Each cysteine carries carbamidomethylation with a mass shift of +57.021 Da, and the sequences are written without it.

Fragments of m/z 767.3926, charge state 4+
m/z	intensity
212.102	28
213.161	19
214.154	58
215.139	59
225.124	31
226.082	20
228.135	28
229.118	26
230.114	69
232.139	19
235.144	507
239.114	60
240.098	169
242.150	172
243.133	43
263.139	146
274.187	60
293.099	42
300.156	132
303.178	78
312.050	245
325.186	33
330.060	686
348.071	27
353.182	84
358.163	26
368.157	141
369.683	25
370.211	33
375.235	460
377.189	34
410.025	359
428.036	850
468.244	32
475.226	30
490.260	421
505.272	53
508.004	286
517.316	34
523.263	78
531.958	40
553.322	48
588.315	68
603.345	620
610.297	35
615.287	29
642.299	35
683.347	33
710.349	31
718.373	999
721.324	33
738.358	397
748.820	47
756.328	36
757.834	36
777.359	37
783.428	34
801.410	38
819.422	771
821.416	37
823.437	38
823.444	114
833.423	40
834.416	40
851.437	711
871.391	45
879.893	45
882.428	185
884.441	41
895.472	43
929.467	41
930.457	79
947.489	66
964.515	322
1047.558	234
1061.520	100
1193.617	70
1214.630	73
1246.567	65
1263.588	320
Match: ISNAHSQLLTQLQQQLSDNQTDIDSLR
Confidence: 0.99
Molecular formula: C127H212N40O48
Precursor error: +1.1 ppm
Backbone bonds with an ion: 14 of 26
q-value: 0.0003
Observed mass: 3065.541 Da
Residues the ladder does not order: I1-H5, T10-Q11, L12-L16, S17-D18, S25-R27
Fragment assignments: {"TQ-18 internal": 212.10, "QL-28 internal": 214.15, "LT internal": 215.14, "DI internal": 229.12, "TQ internal": 230.11, "QL internal": 242.15, "b(7)^2": 369.68, "QLQ internal": 370.21, "y(3)": 375.24, "y(4)": 490.26, "b(5)": 523.26, "b(11)-18^2": 588.32, "y(5)": 603.35, "b(6)": 610.30, "y(6)": 718.37, "b(7)-17": 721.32, "b(7)": 738.36, "y(7)-18": 801.41, "y(7)": 819.42, "a(8)": 823.44, "b(8)-18": 833.42, "b(8)-17": 834.42, "b(8)": 851.44, "y(8)-18": 929.47, "y(8)-17": 930.46, "y(8)": 947.49, "b(9)": 964.52, "b(10)-18": 1047.56, "y(9)": 1061.52, "b(11)": 1193.62, "y(11)-17": 1246.57, "y(11)": 1263.59}

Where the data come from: Runs appear to be phosphoproteomic analyses (HAMMOC phosphopeptide enrichment) of Klebsiella pneumoniae and a magA-related sample. Phosphopeptide enrichment by HAMMOC; proteomics LC-MS/MS processed with MaxQuant. Digestion was done with trypsin.